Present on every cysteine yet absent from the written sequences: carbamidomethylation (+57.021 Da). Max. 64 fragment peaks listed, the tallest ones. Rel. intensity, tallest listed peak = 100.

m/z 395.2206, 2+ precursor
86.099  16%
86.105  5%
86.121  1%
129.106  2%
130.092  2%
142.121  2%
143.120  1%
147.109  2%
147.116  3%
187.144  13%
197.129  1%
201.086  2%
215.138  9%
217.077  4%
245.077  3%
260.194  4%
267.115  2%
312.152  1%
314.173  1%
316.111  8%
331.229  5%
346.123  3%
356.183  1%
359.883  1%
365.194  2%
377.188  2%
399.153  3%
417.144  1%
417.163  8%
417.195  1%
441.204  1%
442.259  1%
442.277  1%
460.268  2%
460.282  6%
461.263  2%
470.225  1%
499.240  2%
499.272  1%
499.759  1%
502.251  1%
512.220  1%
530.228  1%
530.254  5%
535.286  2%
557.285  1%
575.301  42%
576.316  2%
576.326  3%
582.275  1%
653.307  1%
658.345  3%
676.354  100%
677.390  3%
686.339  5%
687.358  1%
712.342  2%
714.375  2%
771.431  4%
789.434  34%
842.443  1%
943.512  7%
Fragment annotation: y2 +IK = 260.194, y3 +A = 331.229, y4 +E = 460.282, y5 +D = 575.301, y6 +T = 676.354, b2 +IT = 215.138, b5 +DEA = 530.254, y4-H2O = 442.259, y5-H2O = 557.285, y6-H2O = 658.345, b2-H2O = 197.129, b3-H2O = 312.152, b4-H2O = 441.204, a2 = 187.144, a5 = 502.251, prec = 789.434, int EA = 201.086, int DE = 245.077, int EAI = 314.173, int DEA = 316.111, int TDE = 346.123, int TDEA = 417.163, imm L/I = 86.099
Peptide call: ITDEAIK, 0.98
Modified residues: none; Molecular formula: C34H60N8O13; Mass error: -1.7 ppm; Intensity explained: 76%; Bonds covered: 5 of 6; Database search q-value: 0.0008; Neutral mass: 788.427 Da

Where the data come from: Sample details: organism: Helicobacter pylori. Proteolysis: trypsin.